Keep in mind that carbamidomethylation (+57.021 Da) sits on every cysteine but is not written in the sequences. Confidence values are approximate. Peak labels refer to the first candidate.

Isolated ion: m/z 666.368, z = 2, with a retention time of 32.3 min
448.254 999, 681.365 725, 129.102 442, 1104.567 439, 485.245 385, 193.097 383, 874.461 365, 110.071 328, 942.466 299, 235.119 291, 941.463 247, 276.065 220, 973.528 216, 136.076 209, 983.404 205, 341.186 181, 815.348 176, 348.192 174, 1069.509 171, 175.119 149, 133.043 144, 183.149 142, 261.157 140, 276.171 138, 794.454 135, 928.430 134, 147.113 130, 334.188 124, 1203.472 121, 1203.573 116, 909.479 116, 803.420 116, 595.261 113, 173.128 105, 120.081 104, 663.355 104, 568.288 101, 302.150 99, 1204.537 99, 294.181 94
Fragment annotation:
175.119 y1+ +R
803.420 y7+
874.461 y8+ +A
973.528 y9+ +V
1104.567 y10+ +M
Candidate: KVMVAEALDISR (probable)
Theoretical neutral mass: 1330.7279 Da; Matched intensity: 14%; Precursor neutral mass: 1330.721 Da; Residues the ladder does not order: K1-V2, E6-S11
Probable co-eluting peptide: GYPHLCSICDLPVHSNK, charge 3, m/z 666.32; its peaks: y1+ 147.113, y2+ 261.157, y4+ 485.245, b5+ 568.288, y6+ 681.365, y7+ 794.454, b7+ 815.348, y8+ 909.479, b8+ 928.430, y9+ 1069.509

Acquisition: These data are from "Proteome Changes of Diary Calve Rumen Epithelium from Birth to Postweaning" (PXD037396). Species sampled: Bos taurus. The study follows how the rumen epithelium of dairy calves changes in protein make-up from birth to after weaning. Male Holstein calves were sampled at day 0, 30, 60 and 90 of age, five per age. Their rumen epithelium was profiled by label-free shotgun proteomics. Sample conditions: strain: Holstein; material: rumen epithelium. The protein sample was treated with trypsin for digestion. Mass spectrometer Q Exactive HF, fragmentation HCD.